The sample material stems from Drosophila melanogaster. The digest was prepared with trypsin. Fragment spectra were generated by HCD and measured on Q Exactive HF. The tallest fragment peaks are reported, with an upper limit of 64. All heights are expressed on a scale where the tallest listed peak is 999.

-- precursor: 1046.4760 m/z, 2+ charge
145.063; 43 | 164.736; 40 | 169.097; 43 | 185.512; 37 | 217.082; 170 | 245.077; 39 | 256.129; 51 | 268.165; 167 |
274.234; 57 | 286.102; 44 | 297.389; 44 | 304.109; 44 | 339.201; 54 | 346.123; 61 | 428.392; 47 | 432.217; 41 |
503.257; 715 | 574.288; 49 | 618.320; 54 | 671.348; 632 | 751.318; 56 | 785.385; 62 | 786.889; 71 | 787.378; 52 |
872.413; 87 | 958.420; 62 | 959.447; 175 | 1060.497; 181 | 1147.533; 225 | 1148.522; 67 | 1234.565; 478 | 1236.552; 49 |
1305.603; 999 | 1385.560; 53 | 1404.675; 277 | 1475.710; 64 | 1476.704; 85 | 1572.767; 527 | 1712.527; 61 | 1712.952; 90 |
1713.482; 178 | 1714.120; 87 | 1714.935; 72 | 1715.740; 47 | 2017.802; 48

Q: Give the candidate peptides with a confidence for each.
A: TDESSPAVASSTSSNPAPSSGR
Estimated probability: 0.99

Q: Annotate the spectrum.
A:
503.257: y5+
574.288: y6+
671.348: y7+
785.385: y8+
872.413: y9+
959.447: y10+
1060.497: y11+
1147.533: y12+
1234.565: y13+
1305.603: y14+
1404.675: y15+
1475.710: y16+
1572.767: y17+
786.889: y17++
217.082: b2+
346.123: b3+
169.097: int PA
245.077: int DE
256.129: int SPA
268.165: int PAV
339.201: int PAVA
1476.704: y16+ M+1

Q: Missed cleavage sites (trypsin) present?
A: Missed sites: 0.